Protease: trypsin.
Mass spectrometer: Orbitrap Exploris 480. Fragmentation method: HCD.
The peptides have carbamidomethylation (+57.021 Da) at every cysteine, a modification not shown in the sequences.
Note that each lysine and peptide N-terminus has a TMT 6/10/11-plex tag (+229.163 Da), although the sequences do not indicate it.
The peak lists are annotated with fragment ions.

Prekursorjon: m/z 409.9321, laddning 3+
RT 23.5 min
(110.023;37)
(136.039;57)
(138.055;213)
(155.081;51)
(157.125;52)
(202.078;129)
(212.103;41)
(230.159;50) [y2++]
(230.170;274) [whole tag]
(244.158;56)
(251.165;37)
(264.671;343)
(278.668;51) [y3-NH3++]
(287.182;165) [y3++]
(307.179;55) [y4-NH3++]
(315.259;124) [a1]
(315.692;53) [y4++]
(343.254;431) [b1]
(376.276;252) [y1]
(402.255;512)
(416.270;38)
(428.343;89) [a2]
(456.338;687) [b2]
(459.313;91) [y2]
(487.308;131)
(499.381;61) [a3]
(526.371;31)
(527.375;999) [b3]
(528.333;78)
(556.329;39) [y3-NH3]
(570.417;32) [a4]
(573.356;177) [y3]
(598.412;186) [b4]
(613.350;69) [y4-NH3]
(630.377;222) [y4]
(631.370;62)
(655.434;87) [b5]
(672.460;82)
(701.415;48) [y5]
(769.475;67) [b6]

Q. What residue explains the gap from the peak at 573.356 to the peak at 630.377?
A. Peak-to-peak difference 57.021; matches glycine (G), residue mass 57.021.

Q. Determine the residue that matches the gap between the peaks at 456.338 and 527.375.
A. The peaks are 71.037 apart, matching alanine (A) with residue mass 71.037.

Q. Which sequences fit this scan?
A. {"LIAAGNT(-h2o)K": 0.90}

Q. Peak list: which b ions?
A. b1, b2, b3, b4, b5 and b6.

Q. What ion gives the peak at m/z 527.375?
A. What appears at m/z 527.375 is b3, namely the first 3 residues (LIA), charge 1+.